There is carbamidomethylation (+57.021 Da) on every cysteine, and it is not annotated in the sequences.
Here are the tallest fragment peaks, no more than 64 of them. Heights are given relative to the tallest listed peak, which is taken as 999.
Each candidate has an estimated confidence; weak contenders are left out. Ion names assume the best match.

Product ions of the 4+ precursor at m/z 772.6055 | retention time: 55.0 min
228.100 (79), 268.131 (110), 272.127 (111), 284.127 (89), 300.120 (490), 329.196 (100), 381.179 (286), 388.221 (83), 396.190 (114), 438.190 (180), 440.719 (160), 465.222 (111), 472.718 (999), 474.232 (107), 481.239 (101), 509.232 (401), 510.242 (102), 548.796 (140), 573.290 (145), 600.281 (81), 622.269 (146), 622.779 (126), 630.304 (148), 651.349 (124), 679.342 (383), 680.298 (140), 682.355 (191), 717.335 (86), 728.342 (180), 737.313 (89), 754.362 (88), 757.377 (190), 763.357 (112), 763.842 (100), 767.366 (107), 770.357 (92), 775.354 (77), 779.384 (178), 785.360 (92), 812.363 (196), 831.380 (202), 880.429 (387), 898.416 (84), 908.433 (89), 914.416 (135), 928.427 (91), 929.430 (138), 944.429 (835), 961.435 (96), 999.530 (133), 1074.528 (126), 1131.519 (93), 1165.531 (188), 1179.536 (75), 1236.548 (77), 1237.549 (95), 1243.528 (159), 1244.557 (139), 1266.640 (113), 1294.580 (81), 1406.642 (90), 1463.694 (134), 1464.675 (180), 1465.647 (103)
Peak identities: none made
Best candidate: unknown

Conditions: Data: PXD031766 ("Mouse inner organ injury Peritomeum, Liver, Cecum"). The sample was obtained from Mus musculus. Sample conditions: strain: C57BL/6J; genotype: wild type; material: peritoneum; site: original labeled patch; treatment: surface matrix labeling with NHS-biotin and distant injury; time: 24 hours post injury; extract: streptavidin pulldown of biotin-labeled matrix. Protein cleavage by trypsin. Recorded with HCD fragmentation (instrument: Q Exactive HF).